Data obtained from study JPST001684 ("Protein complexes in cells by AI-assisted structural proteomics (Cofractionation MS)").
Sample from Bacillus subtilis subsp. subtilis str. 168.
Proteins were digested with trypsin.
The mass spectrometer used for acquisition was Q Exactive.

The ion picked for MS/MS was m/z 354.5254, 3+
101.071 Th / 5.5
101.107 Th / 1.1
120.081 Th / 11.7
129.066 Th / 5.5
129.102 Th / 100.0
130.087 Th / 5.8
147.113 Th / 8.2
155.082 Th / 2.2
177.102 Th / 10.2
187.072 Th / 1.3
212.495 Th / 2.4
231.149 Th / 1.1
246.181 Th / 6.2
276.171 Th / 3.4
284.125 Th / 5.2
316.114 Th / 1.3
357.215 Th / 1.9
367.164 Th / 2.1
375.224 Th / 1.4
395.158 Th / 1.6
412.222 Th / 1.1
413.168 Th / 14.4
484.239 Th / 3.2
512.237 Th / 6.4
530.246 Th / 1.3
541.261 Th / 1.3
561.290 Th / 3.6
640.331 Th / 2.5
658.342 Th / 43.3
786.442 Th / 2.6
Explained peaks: [(147.113, "y1+ +K"), (246.181, "y2+ +V"), (375.224, "y3+ +E"), (561.290, "y5+ +GE"), (658.342, "y6+ +P"), (786.442, "y7+ +K"), (129.066, "b2+ +AG"), (129.102, "y1-H2O+"), (130.087, "y1-NH3+"), (357.215, "y3-H2O+"), (640.331, "y6-H2O+"), (101.071, "a2+"), (284.125, "internal PGE"), (316.114, "internal GEE"), (412.222, "internal KPGE"), (413.168, "internal PGEE"), (512.237, "internal PGEEV"), (101.107, "immonium K"), (120.081, "immonium F")]
Assignment: AGFKPGEEVK, probability 0.99
Modifications: none | Molecular formula: C48H76N12O15 | Theoretical neutral mass: 1060.5553 Da | Precursor mass error: -0.9 ppm | Share of listed intensity explained: 88% | Backbone bonds with an ion: 7 of 9 | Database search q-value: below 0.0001 | From protein: Enolase (eno, P37869) | Residues: 229-238 | Neutral mass: 1060.554 Da | Order taken from the database: A1-G2, G6-E7